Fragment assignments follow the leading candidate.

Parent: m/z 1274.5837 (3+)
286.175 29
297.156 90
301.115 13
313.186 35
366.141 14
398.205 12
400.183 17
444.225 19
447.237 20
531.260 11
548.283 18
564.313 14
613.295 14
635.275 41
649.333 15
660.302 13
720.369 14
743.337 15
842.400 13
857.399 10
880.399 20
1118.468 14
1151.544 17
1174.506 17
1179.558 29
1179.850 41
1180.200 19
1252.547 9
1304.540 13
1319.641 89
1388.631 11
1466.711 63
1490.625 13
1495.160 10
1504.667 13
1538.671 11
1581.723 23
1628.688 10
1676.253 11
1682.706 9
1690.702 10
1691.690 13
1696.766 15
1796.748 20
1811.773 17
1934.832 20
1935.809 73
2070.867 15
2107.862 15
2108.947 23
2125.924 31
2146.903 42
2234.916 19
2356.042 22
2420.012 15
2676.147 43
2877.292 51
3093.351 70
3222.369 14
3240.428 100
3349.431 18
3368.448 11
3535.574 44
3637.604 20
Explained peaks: y4 at 447.237 | y5 at 548.283 | y6 at 649.333 | y7 at 720.369 | y8 at 880.399 | y11 at 1151.544 | y13 at 1319.641 | y14 at 1466.711 | y15 at 1581.723 | y16 at 1696.766 | y20 at 2146.903 | y22 at 2420.012 | y26^2+ at 1388.631 | y27 at 2877.292 | y29 at 3093.351 | y30 at 3240.428 | y31 at 3368.448 | y34 at 3637.604 | b3 at 286.175 | b22 at 2356.042 | y5-NH3 at 531.260 | y28-NH3^2+ at 1495.160 | y29-NH3^2+ at 1538.671 | y30-H2O at 3222.369 | y31-NH3^2+ at 1676.253 | b6-H2O at 564.313 | b20-NH3 at 2108.947 | int. PAQ at 297.156 | int. TPAQ at 398.205 | int. PAQF at 444.225 | int. PAQFSE at 660.302
Peptide call: LATPAQFSETVSAVC[+57.0215]LPTVDDDFPAGTLC[+57.0215]ATTGWGK with a calcium ion in place of two protons (+37.947 Da) (unlocalised)
Confidence: very likely

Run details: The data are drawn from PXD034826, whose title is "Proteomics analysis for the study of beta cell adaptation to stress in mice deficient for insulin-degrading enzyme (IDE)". Organism of origin: Mus musculus. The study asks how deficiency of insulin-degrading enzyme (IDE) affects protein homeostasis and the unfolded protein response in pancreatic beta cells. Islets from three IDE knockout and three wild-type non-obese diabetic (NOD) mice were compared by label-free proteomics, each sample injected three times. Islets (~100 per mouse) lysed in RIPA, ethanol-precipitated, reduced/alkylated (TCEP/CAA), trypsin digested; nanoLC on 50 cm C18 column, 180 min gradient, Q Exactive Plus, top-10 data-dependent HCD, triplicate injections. The sample: strain: NOD; material: pancreatic islets. The peptides result from digestion with trypsin. These are deconvoluted peaks, so an ion of higher charge, the precursor included, can appear at its 1+ m/z.